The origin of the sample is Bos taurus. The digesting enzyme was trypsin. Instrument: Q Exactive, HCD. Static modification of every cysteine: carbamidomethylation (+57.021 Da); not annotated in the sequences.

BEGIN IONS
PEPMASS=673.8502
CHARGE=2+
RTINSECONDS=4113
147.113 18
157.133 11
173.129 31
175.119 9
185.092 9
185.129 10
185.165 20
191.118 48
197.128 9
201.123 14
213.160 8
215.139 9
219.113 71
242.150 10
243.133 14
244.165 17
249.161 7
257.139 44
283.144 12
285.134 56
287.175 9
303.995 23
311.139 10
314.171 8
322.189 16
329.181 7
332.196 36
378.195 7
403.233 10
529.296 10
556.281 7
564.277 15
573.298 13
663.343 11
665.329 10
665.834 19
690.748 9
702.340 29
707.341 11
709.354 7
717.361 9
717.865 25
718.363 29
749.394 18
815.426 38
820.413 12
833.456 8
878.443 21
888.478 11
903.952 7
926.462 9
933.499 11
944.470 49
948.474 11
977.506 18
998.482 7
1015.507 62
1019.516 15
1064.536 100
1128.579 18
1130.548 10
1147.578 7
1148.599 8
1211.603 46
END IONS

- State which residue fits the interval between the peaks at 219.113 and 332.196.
  Observed 113.083, residue mass 113.084, matched to leucine or isoleucine (L/I).

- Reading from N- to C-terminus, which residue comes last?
  K = lysine.

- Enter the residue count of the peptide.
  Residues: 12.

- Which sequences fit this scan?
  AFLAELEQNSPK (0.99)

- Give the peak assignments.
  219.113  b2
1015.507  y9
944.470  y8
191.118  a2
815.426  y7
332.196  b3
702.340  y6
147.113  y1
1128.579  y10
244.165  y2
573.298  y5
403.233  b4
926.462  y8-H2O
314.171  y3-NH3
Further peaks fit a co-eluting peptide: SIQADGLVWGSSK, 2+, precursor 674.35. Ions: b2 201.123, b3 329.181, y4 378.195, y5 564.277, y6 663.343, y9 948.474, y10 1019.516, y11 1147.578